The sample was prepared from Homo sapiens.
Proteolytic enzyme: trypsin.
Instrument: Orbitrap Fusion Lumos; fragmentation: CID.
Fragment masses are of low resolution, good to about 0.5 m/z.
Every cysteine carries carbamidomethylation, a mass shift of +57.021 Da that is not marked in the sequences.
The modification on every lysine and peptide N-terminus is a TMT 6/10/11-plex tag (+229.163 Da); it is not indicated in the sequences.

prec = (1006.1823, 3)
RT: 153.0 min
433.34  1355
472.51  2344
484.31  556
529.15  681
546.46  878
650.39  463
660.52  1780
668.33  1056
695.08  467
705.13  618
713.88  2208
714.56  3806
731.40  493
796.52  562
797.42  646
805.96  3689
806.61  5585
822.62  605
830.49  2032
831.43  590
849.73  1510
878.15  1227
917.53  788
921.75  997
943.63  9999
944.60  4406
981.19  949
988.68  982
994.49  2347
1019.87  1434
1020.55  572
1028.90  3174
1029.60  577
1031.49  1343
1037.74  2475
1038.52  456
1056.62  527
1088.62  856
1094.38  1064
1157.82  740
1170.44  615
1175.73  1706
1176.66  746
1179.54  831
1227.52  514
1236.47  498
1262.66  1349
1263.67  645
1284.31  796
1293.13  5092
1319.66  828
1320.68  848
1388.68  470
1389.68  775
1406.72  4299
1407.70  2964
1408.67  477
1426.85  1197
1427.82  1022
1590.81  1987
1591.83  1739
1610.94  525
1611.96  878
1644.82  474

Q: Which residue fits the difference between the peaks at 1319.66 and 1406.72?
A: The interval measures 87.06 and matches serine (S), residue mass 87.03.

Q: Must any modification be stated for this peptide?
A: None.

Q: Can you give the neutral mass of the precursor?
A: Take the m/z, subtract 1.00728, multiply what remains by 3, and you get 3015.525 Da.

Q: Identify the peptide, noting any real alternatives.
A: AVSEDVSNGSSGSPSPGDTLPWNLGK - almost certain, 99%

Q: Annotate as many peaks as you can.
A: 433.34 y2; 472.51 y6++; 546.46 y3; 660.52 y4; 695.08 b13-H2O++; 713.88 y11++; 731.40 b5; 805.96 y13++; 830.49 b6; 831.43 b6 M+1; 849.73 y14++; 878.15 y15++; 917.53 b7; 921.75 y16++ or b18-H2O++; 943.63 y6; 944.60 y6 M+1; 981.19 b19++; 1028.90 b20-H2O++; 1031.49 b8; 1037.74 b20++; 1056.62 y7; 1088.62 b9; 1094.38 y20++; 1157.82 y8; 1175.73 b10; 1176.66 b10 M+1; 1179.54 b22++; 1262.66 b11; 1263.67 b11 M+1; 1319.66 b12; 1388.68 b13-H2O; 1389.68 b13-NH3; 1406.72 b13; 1407.70 b13 M+1; 1426.85 y11; 1427.82 y11 M+1; 1590.81 b15; 1591.83 b15 M+1; 1610.94 y13

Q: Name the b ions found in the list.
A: b5, b6, b7, b8, b9, b10, b11, b12, b13, b15, b19, b20 and b22.

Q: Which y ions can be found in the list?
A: y2, y3, y4, y6, y7, y8, y11, y13, y14, y15 and y20.

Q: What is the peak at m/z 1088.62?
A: m/z 1088.62: b9, the first 9 residues (AVSEDVSNG), charge 1+.

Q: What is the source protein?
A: Isoform 2 of Plectin (PLEC, Q15149-2), residues 10 to 35; it is shared, with other genes numbering 1.